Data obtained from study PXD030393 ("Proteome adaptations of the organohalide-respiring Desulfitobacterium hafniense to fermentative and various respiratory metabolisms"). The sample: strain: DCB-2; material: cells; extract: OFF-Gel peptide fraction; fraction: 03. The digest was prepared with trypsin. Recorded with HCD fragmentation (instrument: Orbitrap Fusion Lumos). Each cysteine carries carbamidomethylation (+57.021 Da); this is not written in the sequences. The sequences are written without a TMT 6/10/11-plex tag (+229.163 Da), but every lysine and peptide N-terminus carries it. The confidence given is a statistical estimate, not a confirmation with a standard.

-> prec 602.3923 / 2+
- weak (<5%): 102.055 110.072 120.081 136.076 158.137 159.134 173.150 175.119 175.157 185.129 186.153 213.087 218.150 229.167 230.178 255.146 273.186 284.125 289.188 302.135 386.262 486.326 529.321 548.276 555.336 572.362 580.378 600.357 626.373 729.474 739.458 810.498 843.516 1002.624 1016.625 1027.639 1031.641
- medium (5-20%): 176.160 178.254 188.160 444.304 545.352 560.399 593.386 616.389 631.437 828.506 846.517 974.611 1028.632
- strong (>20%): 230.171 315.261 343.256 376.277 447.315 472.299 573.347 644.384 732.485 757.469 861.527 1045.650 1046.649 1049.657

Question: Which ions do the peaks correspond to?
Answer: y1 376.28, y2 447.32, y3 560.40, y4 631.44, y5 732.49, y6 861.53, b1 343.26, b2 472.30, b3 573.35, b4 644.38, b5 757.47, b6 828.51, y6-H2O 843.52, b3-H2O 555.34, b4-H2O 626.37, b5-H2O 739.46, b6-H2O 810.50, a1 315.26, a2 444.30, a3 545.35, a4 616.39, a5 729.47, precursor-H2O++ 593.39, int. AL 185.13, int. ETA-H2O 284.13, int. ETA 302.14, E immonium 102.06, whole tag 230.17

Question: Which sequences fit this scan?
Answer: LETALAK
How sure: almost certain, 99%